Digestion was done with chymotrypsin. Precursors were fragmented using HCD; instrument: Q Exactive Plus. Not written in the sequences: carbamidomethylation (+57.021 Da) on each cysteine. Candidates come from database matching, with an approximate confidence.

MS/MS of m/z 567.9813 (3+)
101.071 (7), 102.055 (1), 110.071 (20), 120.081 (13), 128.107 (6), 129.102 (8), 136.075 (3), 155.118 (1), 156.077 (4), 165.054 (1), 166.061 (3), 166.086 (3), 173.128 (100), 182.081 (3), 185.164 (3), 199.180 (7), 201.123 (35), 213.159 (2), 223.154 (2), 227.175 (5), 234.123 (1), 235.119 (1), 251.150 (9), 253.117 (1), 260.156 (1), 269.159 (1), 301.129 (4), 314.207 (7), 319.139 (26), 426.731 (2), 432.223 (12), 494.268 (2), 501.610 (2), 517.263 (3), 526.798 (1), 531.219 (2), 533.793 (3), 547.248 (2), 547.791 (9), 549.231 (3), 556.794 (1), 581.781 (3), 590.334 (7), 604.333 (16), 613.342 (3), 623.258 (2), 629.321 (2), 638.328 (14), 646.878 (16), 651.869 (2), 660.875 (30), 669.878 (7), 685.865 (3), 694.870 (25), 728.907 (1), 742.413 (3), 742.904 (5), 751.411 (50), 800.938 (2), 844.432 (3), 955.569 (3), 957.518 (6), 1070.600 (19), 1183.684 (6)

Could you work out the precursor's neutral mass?
Neutral mass: 1700.922 Da; formula: (m/z − 1.00728) × 3.

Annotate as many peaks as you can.
182.08 (y_1+ +Y); 319.14 (y_2+ +H); 432.22 (y_3+ +I); 547.25 (y_4+ +D); 517.26 (y_8++); 581.78 (y_9++ +E); 638.33 (y_10++ +I); 694.87 (y_11++ +L); 751.41 (y_12++ +I); 800.94 (y_13++ +V); 201.12 (b_2+ +TV); 314.21 (b_3+ +I); 301.13 (y_2-H2O+); 629.32 (y_10-H2O++); 685.87 (y_11-H2O++); 742.41 (y_12-H2O++); 742.90 (y_12-NH3++); 173.13 (a_2+); 185.16 (internal VI-CO); 199.18 (internal IL-CO); 213.16 (internal VI); 223.15 (internal IH-CO); 227.18 (internal IL); 251.15 (internal IH); 494.27 (internal KDIH); 102.06 (Imm-E); 110.07 (Imm-H); 136.08 (Imm-Y)

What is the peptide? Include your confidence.
1. TVILIERAMKDIHY (prob. 99%)

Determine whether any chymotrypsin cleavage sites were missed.
Missed cleavages: 1; C-terminal to L4.

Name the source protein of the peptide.
Ribosome maturation protein SBDS (SBDS, Q9Y3A5), residues 129 to 142.